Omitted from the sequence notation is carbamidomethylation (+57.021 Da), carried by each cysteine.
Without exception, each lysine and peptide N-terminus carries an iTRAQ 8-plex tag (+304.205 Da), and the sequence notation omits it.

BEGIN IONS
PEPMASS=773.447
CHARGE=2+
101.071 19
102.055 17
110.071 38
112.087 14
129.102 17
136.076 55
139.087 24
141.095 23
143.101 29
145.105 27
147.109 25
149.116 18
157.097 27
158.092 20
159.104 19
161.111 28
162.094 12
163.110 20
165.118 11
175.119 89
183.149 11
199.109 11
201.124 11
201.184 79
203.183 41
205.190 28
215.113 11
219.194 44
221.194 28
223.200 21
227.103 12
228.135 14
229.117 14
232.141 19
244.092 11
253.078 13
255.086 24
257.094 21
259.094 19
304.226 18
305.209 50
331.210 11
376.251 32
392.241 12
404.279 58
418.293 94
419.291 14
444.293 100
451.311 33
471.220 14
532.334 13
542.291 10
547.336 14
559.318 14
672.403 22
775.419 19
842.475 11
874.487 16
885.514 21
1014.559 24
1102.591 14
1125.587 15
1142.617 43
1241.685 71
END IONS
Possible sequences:
* VQENVIDLVGR (confidence 99%)
Mods: only the fixed ones | Elemental formula: C60[13C]7H116N19[15N]O21 | Calculated monoisotopic mass: 1544.8829 Da | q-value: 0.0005 | Organism: Phaeodactylum tricornutum | Neutral mass: 1544.879 Da
What each peak is: Q immonium = 101.071 | E immonium = 102.055 | R-NH3 immonium = 112.087 | y1-NH3 = 158.092 | y1 = 175.119 | y2-NH3 = 215.113 | y2 = 232.141 | y3 = 331.210 | b1 = 404.279 | y4 = 444.293 | int(QENV) = 471.220 | b2 = 532.334 | y5-NH3 = 542.291 | y5 = 559.318 | y6 = 672.403 | b4 = 775.419 | b5 = 874.487 | y8 = 885.514 | y9 = 1014.559 | b7 = 1102.591 | y10-NH3 = 1125.587 | y10 = 1142.617

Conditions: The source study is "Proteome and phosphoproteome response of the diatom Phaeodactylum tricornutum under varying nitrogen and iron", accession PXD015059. Taxonomy: Phaeodactylum tricornutum. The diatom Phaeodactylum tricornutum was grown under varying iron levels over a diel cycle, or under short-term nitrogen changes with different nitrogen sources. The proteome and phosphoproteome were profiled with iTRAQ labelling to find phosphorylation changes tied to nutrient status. Conditions of this sample: material: cells. The digestion used trypsin. The mass spectrometer used for acquisition was LTQ Orbitrap Velos.